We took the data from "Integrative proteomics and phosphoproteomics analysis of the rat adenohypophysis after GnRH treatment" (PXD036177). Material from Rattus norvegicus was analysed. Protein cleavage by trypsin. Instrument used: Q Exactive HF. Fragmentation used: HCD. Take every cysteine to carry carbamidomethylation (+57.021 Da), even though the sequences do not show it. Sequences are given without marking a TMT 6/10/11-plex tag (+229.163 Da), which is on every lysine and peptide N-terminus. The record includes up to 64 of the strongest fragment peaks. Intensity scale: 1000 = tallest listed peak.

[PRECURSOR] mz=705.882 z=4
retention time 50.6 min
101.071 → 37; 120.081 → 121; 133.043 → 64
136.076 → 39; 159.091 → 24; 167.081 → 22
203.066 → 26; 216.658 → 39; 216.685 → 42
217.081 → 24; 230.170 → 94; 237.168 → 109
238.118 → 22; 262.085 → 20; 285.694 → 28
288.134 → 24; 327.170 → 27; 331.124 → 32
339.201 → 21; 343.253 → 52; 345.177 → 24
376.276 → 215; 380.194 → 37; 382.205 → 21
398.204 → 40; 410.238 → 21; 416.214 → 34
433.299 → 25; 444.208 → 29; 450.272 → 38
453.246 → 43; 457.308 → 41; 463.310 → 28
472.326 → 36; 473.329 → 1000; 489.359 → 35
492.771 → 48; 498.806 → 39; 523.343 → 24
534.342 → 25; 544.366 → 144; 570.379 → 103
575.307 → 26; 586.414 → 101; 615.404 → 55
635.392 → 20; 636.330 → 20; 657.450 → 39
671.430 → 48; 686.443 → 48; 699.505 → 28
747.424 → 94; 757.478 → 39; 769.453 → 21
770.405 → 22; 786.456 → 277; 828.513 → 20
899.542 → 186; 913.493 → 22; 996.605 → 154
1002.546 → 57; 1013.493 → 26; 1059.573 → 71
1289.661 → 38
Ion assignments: imm Q 101.071, imm C(cam) 133.043, internal-SD 203.066, internal-TD 217.081, cleaved tag 230.170, y2²⁺ 237.168, internal-CT 262.085, internal-SDQ 331.124, y1 376.276, internal-LSDQ 444.208, y2 473.329, b3 570.379, y3 586.414, b4 671.430, y4 699.505, b5 786.456, b6 899.542, b7 1059.573, b9 1289.661
ID: NLITDICTEQCTLSDQLLPK (confidence 98%)
Modifications: only the fixed ones | Elemental formula: C115[13C]8H208N28[15N]2O40S2 | Matched intensity: 58% | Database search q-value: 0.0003 | From protein: Nck-associated protein 1 (Nckap1, P55161) | Protein positions: 612-631 | Neutral mass: 2819.499 Da | Order not shown by the fragments: N1-I3, T8-E9, Q10-Q16